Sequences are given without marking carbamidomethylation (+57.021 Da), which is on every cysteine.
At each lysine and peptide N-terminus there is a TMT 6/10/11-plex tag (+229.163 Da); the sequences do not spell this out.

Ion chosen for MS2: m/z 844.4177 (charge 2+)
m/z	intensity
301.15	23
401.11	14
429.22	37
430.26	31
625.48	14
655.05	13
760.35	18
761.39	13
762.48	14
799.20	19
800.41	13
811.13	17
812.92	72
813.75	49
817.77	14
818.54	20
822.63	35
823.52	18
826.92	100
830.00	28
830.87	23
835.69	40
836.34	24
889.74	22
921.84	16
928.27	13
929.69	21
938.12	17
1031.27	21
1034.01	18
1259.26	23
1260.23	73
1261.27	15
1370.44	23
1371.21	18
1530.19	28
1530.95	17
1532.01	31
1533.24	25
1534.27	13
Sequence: AQPEECSPSGLQR (90%)
Modifications: only the fixed ones | Elemental formula: C66[13C]4H115N20[15N]O25S | Theoretical neutral mass: 1686.8198 Da | Error: +0.6 ppm | Intensity explained: 19% | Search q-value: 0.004 | Protein: Voltage-gated inwardly rectifying potassium channel KCNH7 (Kcnh7, Q9ER47) | Location: 1001-1013 | Species: Mus musculus | Order not shown by the fragments: P3-E4, E5-S7, P8-R13
Matched peaks: b1 = 301.15; a2 = 401.11; b2 = 429.22; b4 = 655.05; prec-H2O^2 = 835.69; b7 = 1031.27; y11 = 1259.26; y12-NH3 = 1370.44

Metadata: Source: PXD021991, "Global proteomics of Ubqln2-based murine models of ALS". Organisms in this study: Homo sapiens and Mus musculus. The enzyme used for digestion was trypsin. Frag. method: CID. Expect fragment mass errors of up to 0.5 m/z.